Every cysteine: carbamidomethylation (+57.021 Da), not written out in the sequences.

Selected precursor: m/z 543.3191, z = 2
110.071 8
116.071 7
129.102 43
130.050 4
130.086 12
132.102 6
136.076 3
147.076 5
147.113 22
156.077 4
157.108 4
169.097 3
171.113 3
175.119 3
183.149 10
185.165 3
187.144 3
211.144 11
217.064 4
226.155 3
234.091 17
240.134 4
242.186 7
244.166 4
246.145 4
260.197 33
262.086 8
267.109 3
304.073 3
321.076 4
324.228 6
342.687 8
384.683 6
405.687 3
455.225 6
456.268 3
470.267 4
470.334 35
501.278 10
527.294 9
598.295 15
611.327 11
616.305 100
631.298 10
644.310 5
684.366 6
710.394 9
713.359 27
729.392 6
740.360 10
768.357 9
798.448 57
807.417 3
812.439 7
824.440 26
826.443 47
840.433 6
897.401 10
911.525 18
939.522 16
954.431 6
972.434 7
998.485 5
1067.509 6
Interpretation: RKSEDPILK - very strong
Modifications: none; Explained intensity: 63%; Backbone bonds with an ion: 5 of 8; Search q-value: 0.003; Source protein: Sphingosine-1-phosphate lyase (spl-1, Q9Y194); Protein positions: 53-61; Taxon: Caenorhabditis elegans; Measured neutral mass: 1084.624 Da; Peptide ends: one end was not made by the enzyme
Matched peaks: y1 (147.113), y2 (260.197), y4 (470.334), b4 (501.278), b5 (616.305), b6 (713.359), b7 (826.443), b8 (939.522), b8++ (470.267), y1-H2O (129.102), y1-NH3 (130.086), y2-H2O (242.186), y8-H2O (911.525), y8-H2O++ (456.268), b5-H2O (598.295), a7 (798.448), int PI-CO (183.149), int PI (211.144), int PIL (324.228)

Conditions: organism=Caenorhabditis elegans. Sample conditions: strain: syp-4::ha(ie29); gfp::cosa-1(meIs8); genotype: HA-tagged SYP-4, GFP-tagged COSA-1; material: meiotic nuclei from germline; time: young adult (48 hours after L1); medium: peptone-enriched nematode growth medium with E. coli OP50; treatment: bait: anti-HA antibody (SYP-4::HA); extract: anti-HA immunoprecipitation, in-gel digestion. The proteins were cleaved with chymotrypsin.